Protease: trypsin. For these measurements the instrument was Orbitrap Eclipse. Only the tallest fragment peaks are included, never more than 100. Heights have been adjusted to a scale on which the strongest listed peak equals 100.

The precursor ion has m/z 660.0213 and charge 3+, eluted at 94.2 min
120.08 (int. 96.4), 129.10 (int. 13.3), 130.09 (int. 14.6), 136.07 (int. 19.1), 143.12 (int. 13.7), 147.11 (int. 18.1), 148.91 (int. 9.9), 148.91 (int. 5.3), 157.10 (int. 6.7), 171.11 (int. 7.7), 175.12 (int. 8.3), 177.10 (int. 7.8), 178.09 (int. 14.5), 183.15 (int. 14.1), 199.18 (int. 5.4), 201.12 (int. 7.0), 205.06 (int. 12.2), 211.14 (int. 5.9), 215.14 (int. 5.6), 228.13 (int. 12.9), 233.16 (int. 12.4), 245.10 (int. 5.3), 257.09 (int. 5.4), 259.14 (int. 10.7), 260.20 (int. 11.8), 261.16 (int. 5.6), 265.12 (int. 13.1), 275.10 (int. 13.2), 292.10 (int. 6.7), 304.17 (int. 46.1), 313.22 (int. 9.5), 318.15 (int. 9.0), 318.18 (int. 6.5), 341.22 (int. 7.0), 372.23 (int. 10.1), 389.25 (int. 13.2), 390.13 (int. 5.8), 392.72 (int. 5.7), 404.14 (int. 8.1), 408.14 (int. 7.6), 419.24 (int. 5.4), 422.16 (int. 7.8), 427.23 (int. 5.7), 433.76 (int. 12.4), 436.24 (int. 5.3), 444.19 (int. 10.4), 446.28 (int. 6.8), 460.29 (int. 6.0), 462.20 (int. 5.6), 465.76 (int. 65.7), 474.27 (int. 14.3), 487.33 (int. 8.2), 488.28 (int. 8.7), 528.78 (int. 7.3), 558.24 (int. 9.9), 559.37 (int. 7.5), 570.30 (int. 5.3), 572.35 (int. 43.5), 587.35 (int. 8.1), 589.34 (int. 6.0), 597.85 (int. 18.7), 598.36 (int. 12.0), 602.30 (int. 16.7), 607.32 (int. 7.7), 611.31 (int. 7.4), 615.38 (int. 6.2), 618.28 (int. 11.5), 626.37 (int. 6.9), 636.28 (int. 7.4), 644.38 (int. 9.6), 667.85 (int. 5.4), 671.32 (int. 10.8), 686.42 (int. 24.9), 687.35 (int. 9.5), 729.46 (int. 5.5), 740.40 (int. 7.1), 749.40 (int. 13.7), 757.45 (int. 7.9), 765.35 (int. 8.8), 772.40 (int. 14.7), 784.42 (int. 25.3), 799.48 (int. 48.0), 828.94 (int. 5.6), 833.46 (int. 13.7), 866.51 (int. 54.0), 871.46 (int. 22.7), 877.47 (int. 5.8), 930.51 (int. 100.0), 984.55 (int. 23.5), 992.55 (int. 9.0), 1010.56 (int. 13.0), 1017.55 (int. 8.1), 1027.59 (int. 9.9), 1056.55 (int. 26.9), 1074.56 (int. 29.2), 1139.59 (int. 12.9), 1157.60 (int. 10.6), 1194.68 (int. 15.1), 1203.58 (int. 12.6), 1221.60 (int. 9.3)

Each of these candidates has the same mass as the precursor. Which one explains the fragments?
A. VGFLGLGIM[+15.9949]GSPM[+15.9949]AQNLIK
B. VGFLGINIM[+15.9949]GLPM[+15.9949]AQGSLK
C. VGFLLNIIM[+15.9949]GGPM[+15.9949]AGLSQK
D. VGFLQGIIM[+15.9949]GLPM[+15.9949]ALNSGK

It is A, VGFLGLGIM[+15.9949]GSPM[+15.9949]AQNLIK.

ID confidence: very strong
Annotation: 120.08 imm(F); 129.10 a2; 130.09 y1-NH3; 143.12 internal-LG-CO; 147.11 y1; 157.10 b2; 171.11 internal-LG; 205.06 internal-M[+15.9949]G; 228.13 internal-NL; 233.16 internal-FL-CO; 245.10 internal-PM[+15.9949]; 260.20 y2; 261.16 internal-FL; 292.10 internal-M[+15.9949]GS; 304.17 b3; 318.15 internal-GIM[+15.9949]; 318.18 internal-GFL; 341.22 internal-NLI; 427.23 internal-AQNL; 433.76 y8-CH4SO++; 444.19 internal-PM[+15.9949]AQ; 446.28 a5; 465.76 y8++; 474.27 b5; 487.33 y4; 528.78 y10-H2O++; 558.24 internal-PM[+15.9949]AQN; 587.35 b6; 598.36 y5-NH3; 602.30 y11-H2O++; 611.31 y11++; 615.38 y5; 626.37 b7-H2O; 644.38 b7; 667.85 y12++; 671.32 internal-PM[+15.9949]AQNL; 686.42 y6; 687.35 y13-H2O++; 729.46 a8; 757.45 b8; 772.40 y15-H2O++; 828.94 y16-H2O++; 833.46 y7; 866.51 y8-CH4SO; 930.51 y8; 984.55 b11-CH4SO; 1010.56 y10-CH4SO; 1017.55 y9; 1056.55 y10-H2O; 1074.56 y10; 1157.60 y11-CH4SO; 1203.58 y11-H2O; 1221.60 y11
Probably co-isolated: EYDLPIGIFPR, 2+, precursor 660.35. Ions: 175.12 y1; 408.14 b3; 419.24 y3; 589.34 y5; 618.28 b5; 799.48 y7; 1027.59 y9